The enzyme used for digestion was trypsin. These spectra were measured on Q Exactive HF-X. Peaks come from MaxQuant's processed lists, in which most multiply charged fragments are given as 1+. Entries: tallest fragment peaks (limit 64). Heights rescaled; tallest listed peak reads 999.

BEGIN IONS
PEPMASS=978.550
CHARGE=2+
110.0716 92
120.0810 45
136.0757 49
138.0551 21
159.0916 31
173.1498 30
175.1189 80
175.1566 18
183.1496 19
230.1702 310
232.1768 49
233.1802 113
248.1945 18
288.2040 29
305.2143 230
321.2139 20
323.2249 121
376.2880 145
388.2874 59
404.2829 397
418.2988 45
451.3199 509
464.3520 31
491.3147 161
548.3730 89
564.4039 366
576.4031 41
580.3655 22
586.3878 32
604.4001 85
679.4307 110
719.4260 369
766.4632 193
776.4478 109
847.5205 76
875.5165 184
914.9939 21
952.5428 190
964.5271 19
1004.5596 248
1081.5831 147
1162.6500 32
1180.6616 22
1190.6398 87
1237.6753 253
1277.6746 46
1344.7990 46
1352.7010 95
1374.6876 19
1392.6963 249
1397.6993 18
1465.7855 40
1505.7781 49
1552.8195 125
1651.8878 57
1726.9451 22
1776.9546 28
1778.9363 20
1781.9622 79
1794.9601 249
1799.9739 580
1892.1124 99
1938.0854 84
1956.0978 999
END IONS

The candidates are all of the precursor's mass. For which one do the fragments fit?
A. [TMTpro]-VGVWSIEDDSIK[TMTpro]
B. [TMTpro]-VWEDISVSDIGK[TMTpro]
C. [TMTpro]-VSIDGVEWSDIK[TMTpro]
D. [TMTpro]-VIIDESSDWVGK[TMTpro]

C.

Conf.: 99%
Assigned peaks:
mz,ion
1956.10,precursor
451.32,y1
404.28,b1
719.43,b4
564.40,y2
1237.68,y8
1392.70,b10
1004.56,b7
305.21,whole tag
766.46,y4
952.54,y5
875.52,b6
491.31,b2
1081.58,y6
376.29,a1
1552.82,y11
679.43,y3
776.45,b5
1352.70,y9
1190.64,b8
604.40,b3
847.52,a6
1505.78,b11
1277.67,b9
576.40,a3
1465.79,y10
586.39,b3-H2O
1162.65,y7-H2O
159.09,imm. W
1180.66,y7
1374.69,b10-H2O